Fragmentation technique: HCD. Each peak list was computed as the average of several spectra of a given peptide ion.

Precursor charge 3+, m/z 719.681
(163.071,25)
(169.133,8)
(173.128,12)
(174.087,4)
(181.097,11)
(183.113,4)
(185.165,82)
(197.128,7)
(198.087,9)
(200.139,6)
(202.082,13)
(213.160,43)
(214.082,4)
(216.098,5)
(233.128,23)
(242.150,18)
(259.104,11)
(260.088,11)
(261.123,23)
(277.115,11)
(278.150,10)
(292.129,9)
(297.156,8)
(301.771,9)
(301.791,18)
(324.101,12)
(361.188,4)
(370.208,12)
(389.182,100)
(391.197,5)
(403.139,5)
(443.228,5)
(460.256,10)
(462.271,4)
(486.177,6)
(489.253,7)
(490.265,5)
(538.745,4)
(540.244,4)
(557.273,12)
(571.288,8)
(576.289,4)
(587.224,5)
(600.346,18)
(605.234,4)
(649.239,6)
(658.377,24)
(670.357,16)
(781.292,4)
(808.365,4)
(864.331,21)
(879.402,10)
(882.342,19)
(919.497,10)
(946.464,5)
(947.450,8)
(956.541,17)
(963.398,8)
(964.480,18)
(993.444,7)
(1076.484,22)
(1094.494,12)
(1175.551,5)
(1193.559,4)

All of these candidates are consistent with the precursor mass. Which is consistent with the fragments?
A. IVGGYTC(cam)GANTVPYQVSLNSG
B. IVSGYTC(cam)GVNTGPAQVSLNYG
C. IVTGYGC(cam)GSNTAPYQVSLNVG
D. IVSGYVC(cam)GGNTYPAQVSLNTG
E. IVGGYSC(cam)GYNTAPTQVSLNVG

IVGGYTC(cam)GANTVPYQVSLNSG, candidate A.

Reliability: 99%
Ion assignments: 163.071 -> y2; 185.165 -> a2; 213.160 -> b2; 259.104 -> y3-H2O; 260.088 -> y3-NH3; 277.115 -> y3; 389.182 -> internal PYQ; 391.197 -> internal YQV; 403.139 -> internal C(cam)GAN; 462.271 -> a5; 490.265 -> b5; 808.365 -> b8; 879.402 -> b9; 946.464 -> y9-H2O; 947.450 -> y9-NH3; 964.480 -> y9; 993.444 -> b10; 1076.484 -> b11-H2O; 1094.494 -> b11; 1175.551 -> b12-H2O; 1193.559 -> b12